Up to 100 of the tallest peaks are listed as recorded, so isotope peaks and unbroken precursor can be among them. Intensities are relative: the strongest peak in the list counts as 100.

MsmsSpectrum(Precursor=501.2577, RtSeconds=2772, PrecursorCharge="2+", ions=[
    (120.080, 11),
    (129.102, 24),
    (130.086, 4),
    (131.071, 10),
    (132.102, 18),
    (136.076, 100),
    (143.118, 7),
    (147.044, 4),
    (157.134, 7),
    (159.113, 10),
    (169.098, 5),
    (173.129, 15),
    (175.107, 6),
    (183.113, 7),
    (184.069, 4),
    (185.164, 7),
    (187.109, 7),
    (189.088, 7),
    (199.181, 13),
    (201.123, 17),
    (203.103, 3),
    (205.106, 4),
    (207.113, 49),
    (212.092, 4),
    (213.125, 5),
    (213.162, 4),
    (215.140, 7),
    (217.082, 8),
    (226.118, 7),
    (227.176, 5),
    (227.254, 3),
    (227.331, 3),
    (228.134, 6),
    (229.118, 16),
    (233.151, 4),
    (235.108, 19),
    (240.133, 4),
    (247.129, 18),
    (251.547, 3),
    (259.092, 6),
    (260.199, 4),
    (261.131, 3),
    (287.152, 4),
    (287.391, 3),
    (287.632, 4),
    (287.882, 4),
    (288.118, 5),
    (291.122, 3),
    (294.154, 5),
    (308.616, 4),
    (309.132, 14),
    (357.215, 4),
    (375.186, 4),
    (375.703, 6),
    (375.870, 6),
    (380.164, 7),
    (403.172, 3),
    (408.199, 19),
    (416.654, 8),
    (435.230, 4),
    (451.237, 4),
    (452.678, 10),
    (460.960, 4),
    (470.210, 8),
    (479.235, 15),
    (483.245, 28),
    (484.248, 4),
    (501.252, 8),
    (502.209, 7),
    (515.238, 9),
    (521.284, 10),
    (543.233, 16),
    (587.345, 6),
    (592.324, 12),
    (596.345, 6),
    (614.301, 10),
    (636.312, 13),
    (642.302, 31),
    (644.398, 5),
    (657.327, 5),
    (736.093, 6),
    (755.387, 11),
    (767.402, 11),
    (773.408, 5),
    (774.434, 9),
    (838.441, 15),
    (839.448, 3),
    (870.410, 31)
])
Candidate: YANGHVIDL, 99%
Modified residues: none; Theoretical neutral mass: 1000.4978 Da; Precursor error: +3.0 ppm; Matched intensity: 45%; Backbone bonds with an ion: 7 of 8; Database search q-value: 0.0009
Ions assigned:
  132.102 y1
  136.076 imm(Y)
  207.113 a2
  229.118 y2-H2O
  235.108 b2
  247.129 y2
  309.132 NGH internal
  408.199 NGHV internal
  515.238 a5
  543.233 b5
  596.345 y5
  614.301 a6
  642.302 b6
  755.387 b7
  767.402 y7
  838.441 y8
  839.448 y8 isotope
  870.410 b8

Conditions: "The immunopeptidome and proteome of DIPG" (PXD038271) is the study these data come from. This one is from Homo sapiens. The experiment did not involve protease digestion of the sample.